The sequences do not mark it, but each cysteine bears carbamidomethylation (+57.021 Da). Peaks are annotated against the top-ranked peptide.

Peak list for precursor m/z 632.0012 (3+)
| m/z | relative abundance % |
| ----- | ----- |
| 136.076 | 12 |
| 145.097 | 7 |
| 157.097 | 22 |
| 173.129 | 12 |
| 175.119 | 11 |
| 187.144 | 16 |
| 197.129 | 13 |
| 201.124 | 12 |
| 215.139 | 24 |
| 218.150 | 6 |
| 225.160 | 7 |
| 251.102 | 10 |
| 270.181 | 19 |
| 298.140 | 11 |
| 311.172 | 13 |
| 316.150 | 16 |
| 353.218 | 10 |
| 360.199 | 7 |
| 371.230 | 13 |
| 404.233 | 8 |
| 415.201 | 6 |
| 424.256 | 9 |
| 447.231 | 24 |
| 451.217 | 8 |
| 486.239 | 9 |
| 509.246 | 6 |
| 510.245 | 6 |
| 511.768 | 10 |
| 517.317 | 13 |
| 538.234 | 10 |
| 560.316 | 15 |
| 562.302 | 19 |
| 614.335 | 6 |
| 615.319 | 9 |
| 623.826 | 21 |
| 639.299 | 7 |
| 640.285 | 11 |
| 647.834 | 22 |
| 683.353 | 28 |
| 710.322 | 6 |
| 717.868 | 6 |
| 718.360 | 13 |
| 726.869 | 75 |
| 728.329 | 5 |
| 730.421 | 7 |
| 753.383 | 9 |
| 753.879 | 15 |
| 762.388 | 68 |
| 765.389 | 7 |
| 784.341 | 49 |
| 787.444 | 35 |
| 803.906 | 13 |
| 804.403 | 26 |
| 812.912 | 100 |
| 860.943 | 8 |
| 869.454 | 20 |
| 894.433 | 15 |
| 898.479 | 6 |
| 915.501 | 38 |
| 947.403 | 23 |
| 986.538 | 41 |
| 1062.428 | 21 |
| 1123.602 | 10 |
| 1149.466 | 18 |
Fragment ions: 175.12 (y1 +R) | 360.20 (y3 +AN) | 447.23 (y4 +S) | 560.32 (y5 +L) | 730.42 (y7 +VA) | 787.44 (y8 +G) | 915.50 (y9 +Q) | 986.54 (y10 +A) | 1123.60 (y11 +H) | 562.30 (y11²⁺) | 647.83 (y13²⁺ +GN) | 683.35 (y14²⁺ +A) | 726.87 (y15²⁺ +S) | 762.39 (y16²⁺ +A) | 812.91 (y17²⁺ +T) | 869.45 (y18²⁺ +I) | 157.10 (b2 +GV) | 270.18 (b3 +I) | 371.23 (b4 +T) | 898.48 (y9-NH3) | 717.87 (y15-H2O²⁺) | 718.36 (y15-NH3²⁺) | 753.88 (y16-NH3²⁺) | 803.91 (y17-H2O²⁺) | 804.40 (y17-NH3²⁺) | 860.94 (y18-NH3²⁺) | 353.22 (b4-H2O) | 424.26 (b5-H2O) | 753.38 (b9-H2O) | 173.13 (internal LS-CO) | 187.14 (internal IT-CO) | 197.13 (internal IT-H2O) | 201.12 (internal LS) | 215.14 (internal IT)
Proposed peptide: GVITASAGNHAQGVALSANR, confident
Elemental formula: C78H132N28O27; Error: +0.1 ppm; Protein match: L-threonine dehydratase (ilvA, A0A6L9JRY6); Residues: 81-100; Observed mass: 1892.982 Da; Residues the ladder does not order: G1-V2, G8-N9, V14-A15, A18-N19

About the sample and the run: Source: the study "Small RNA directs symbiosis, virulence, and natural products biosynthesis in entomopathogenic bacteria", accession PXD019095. Biological source: Photorhabdus laumondii. The protease here was trypsin. The instrument used was Q Exactive.